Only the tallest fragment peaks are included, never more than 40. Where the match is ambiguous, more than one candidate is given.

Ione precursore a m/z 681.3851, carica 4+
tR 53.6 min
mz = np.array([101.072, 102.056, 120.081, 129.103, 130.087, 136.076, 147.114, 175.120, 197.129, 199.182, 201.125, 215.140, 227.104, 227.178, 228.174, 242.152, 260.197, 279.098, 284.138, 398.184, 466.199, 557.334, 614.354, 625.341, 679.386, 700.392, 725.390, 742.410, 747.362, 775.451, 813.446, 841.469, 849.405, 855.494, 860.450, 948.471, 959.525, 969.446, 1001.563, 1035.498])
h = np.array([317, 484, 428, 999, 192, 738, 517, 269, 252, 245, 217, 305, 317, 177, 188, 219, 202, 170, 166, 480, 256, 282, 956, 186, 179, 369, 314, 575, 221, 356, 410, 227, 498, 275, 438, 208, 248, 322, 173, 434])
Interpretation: VKPWNPPQKPNLPELELQGPEALK
Probability: 90%
Formula: C126H200N32O35
Matched intensity: 49%
From protein: ATP synthase subunit H, mitochondrial (ATP14, Q12349)
Protein positions: 60-83
Protein's organism: Saccharomyces cerevisiae
Specificity: one end was not made by the enzyme
Annotation: 147.114 [y1]; 260.197 [y2]; 557.334 [y5]; 614.354 [y6]; 742.410 [y7]; 855.494 [y8]; 228.174 [b2]; 625.341 [b5]; 700.392 [b12²⁺]; 813.446 [b14²⁺]; 129.103 [y1-H2O]; 130.087 [y1-NH3]; 725.390 [y7-NH3]; 398.184 [internal-PWN]; 101.072 [Imm-Q]; 102.056 [Imm-E]

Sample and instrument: The sample material stems from Saccharomyces cerevisiae. The study screens AMPylated (and phosphorylated) proteins in yeast mitochondria from wild-type cells and cells lacking the SelO-family AMPylase Fmp40. Percoll-purified mitochondria from both strains were analysed label-free, alongside Trx3-myc pull-downs from both backgrounds. A role for Atp16 serine 29 modification in ATP synthase coupling was then tested with point mutants. Sample conditions: material: mitochondria; genotype: fmp40 deletion; method: Orbitrap Exploris 480, DDA positive mode. Digestion protease: trypsin. For these spectra the fragmentation method was HCD.